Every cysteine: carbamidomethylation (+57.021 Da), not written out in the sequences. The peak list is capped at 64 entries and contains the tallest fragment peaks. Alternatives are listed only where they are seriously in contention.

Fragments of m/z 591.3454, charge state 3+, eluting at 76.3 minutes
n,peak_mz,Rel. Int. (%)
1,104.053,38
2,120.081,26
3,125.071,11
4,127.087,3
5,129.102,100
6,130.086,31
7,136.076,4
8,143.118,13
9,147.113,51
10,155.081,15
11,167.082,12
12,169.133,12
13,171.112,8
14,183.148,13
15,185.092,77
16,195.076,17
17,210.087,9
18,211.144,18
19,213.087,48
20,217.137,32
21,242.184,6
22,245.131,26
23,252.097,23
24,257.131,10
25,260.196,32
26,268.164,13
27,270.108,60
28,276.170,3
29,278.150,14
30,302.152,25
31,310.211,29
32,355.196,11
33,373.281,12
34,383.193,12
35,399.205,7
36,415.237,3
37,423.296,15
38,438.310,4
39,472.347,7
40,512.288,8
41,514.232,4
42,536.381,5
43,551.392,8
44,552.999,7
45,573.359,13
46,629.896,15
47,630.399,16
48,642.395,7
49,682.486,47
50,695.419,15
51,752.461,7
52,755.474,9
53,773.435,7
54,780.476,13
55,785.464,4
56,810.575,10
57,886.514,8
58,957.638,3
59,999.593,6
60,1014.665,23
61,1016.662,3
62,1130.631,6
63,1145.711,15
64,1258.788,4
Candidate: DPGLMLMGFKPLVLLK
P(correct): 99%
Chemical formula: C84H142N18O19S2
Calculated mass: 1771.0140 Da
Precursor error: +0.2 ppm
Matched intensity: 88%
Bonds covered: 14 of 15
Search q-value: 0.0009
Source protein: X-ray repair cross-complementing protein 6 (XRCC6, P12956)
Taxon: Homo sapiens
Order not shown by the fragments: P11-L12
Annotated peaks: {"147.113": "y1", "260.196": "y2", "373.281": "y3", "472.347": "y4", "682.486": "y6", "810.575": "y7", "957.638": "y8", "1014.665": "y9", "1145.711": "y10", "573.359": "y10++", "1258.788": "y11", "629.896": "y11++", "695.419": "y12++", "780.476": "y14++", "552.999": "y15+++", "213.087": "b2", "270.108": "b3", "383.193": "b4", "514.232": "b5", "129.102": "y1-H2O", "130.086": "y1-NH3", "242.184": "y2-H2O", "195.076": "b2-H2O", "252.097": "b3-H2O", "185.092": "a2", "355.196": "a4", "886.514": "p++", "127.087": "internal-PG-CO", "143.118": "internal-GL-CO", "155.081": "internal-PG", "171.112": "internal-GL", "183.148": "internal-PL-CO", "211.144": "internal-PL", "217.137": "internal-LM-CO", "245.131": "internal-LM", "268.164": "internal-PGL", "276.170": "internal-FK", "302.152": "internal-GLM", "310.211": "internal-PLV", "399.205": "internal-PGLM", "415.237": "internal-GLML", "423.296": "internal-PLVL", "438.310": "internal-KPLV", "512.288": "internal-PGLML", "536.381": "internal-PLVLL", "104.053": "immonium M", "120.081": "immonium F", "630.399": "y11++ isotope"}

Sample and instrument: The sample was taken from Homo sapiens. Protease: trypsin. The mass spectrometer used was Q Exactive, with HCD as the fragmentation method.